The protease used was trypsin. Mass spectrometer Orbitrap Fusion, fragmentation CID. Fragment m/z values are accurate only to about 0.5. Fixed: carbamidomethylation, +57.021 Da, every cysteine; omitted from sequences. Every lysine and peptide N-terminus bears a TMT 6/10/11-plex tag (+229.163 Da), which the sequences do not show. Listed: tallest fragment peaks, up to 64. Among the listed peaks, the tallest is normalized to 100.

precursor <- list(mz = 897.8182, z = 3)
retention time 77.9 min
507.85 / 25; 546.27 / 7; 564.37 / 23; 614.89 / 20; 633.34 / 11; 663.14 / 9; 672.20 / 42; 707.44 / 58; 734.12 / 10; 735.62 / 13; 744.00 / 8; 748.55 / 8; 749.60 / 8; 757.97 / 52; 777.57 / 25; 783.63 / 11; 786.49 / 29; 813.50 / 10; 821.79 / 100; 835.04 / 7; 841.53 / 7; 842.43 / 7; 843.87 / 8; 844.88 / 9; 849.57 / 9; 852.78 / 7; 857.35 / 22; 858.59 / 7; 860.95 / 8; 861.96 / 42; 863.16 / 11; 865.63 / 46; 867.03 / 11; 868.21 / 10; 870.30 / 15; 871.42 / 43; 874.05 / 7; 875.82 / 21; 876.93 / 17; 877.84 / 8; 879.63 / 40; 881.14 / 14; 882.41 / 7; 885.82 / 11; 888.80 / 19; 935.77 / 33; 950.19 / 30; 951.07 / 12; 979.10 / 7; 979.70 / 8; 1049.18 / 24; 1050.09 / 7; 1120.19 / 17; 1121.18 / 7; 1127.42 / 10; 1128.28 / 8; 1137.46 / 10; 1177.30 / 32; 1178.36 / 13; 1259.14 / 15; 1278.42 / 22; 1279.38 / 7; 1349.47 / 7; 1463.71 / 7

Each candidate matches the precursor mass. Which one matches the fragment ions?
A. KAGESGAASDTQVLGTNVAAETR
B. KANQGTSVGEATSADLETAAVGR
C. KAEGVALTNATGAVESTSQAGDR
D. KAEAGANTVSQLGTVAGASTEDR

C = KAEGVALTNATGAVESTSQAGDR. Per candidate, the matched b and y ions number 5 for A, 3 for B, 25 for C and 8 for D.

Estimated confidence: confident
Marked peaks:
* 507.85 = b(6)(2+)
* 546.27 = y(5)
* 564.37 = b(7)(2+)
* 614.89 = b(8)(2+)
* 633.34 = y(6)
* 672.20 = b(9)(2+)
* 707.44 = b(10)(2+)
* 734.12 = y(7)
* 757.97 = b(11)(2+)
* 786.49 = b(12)(2+)
* 821.79 = b(13)(2+)
* 871.42 = b(14)(2+)
* 935.77 = b(15)(2+)
* 950.19 = y(9)
* 951.07 = y(9) iso1
* 979.70 = b(16)(2+)
* 1049.18 = y(10)
* 1050.09 = y(10) iso1
* 1120.19 = y(11)
* 1121.18 = y(11) iso1
* 1127.42 = b(7)
* 1128.28 = b(7) iso1
* 1137.46 = b(19)(2+)
* 1177.30 = y(12)
* 1178.36 = y(12) iso1
* 1259.14 = b(22)(2+)
* 1278.42 = y(13)
* 1279.38 = y(13) iso1
* 1349.47 = y(14)
* 1463.71 = y(15)